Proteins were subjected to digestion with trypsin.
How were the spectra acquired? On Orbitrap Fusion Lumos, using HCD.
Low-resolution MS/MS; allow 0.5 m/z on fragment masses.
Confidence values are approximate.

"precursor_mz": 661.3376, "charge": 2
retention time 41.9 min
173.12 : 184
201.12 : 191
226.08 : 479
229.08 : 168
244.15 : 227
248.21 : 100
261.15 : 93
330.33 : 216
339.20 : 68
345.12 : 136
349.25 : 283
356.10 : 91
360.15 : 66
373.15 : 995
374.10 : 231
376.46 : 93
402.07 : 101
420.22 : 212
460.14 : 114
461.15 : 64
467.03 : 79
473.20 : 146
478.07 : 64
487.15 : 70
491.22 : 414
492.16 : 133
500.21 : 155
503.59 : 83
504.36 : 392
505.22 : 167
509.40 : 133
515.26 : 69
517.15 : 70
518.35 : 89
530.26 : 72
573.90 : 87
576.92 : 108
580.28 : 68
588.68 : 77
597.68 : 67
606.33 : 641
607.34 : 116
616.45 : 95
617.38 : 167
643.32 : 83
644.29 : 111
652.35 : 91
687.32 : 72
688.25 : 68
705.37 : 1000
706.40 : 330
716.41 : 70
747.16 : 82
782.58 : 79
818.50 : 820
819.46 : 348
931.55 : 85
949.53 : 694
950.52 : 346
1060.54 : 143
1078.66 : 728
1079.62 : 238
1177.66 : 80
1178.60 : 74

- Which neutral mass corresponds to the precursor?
  Taking the proton mass 1.00728 off the m/z and then multiplying by 2 gives 1320.661 Da.

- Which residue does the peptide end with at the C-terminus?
  Lysine [K].

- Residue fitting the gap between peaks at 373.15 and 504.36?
  Between the peaks lies a gap of 131.21, matching methionine (M), for which the residue mass is 131.04.

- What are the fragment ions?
  y2 at 248.21 | y3 at 349.25 | y4 at 420.22 | y5 at 491.22 | y6 at 606.33 | y7 at 705.37 | y8 at 818.50 | y9 at 949.53 | y10 at 1078.66 | y11 at 1177.66 | b2 at 244.15 | b3 at 373.15 | b4 at 504.36 | b5 at 617.38 | b6 at 716.41 | y5-18 at 473.20 | y7-18 at 687.32 | y9-18 at 931.55 | y10-18 at 1060.54 | y11-18(2+) at 580.28 | b2-18 at 226.08 | a3 at 345.12 | precursor-18(2+) at 652.35 | b3 M+1 at 374.10 | y5 M+1 at 492.16 | b4 M+1 at 505.22 | y6 M+1 at 607.34 | y7 M+1 at 706.40 | y8 M+1 at 819.46 | y9 M+1 at 950.52 | y10 M+1 at 1079.62 | y11 M+1 at 1178.60

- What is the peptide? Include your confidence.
  [Carbamyl]-TVEMLVDAATTK
Posterior probability: 90%
Other possibilities: none

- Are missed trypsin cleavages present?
  No missed cleavages.

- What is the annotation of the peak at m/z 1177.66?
  m/z 1177.66 is identified as y11, representing the last 11 residues (VEMLVDAATTK), charge 1+.